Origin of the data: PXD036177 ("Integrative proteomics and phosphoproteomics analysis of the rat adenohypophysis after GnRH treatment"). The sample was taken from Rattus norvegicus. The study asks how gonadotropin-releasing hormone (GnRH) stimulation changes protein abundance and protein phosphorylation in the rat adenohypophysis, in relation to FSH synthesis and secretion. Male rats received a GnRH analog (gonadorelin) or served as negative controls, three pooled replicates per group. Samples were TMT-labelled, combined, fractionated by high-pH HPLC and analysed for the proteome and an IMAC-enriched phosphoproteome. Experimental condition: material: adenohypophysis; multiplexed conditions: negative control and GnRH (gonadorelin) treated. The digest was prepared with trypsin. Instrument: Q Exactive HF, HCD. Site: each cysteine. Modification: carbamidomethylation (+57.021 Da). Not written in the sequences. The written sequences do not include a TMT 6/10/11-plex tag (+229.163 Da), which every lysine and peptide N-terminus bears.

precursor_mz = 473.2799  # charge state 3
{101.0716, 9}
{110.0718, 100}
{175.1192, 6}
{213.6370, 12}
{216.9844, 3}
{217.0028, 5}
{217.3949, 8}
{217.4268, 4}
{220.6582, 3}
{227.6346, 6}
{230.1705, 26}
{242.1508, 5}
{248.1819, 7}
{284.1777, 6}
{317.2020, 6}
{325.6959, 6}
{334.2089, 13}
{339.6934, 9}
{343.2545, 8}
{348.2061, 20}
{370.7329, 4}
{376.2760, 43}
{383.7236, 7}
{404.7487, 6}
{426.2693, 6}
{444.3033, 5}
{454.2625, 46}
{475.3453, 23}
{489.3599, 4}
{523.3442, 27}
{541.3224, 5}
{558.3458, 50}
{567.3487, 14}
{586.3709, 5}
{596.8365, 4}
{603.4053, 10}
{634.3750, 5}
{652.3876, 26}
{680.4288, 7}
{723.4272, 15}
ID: LTNHAEFK
Confidence in the match: very high, 99%
Mods: only the fixed ones | Chemical formula: C59[13C]8H106N14[15N]2O17 | Theoretical neutral mass: 1416.8131 Da | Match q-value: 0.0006 | Protein: WD repeat domain 47 (Wdr47, G3V9M3) | Precursor neutral mass: 1416.818 Da | Order taken from the database: none
Fragment annotation:
immonium H	110.0718
tag ion	230.1705
b4-NH3++	339.6934
b1	343.2545
b4++	348.2061
y1	376.2760
b5++	383.7236
b2	444.3033
y2	523.3442
b3-NH3	541.3224
b3	558.3458
y3-H2O	634.3750
y3	652.3876
y4	723.4272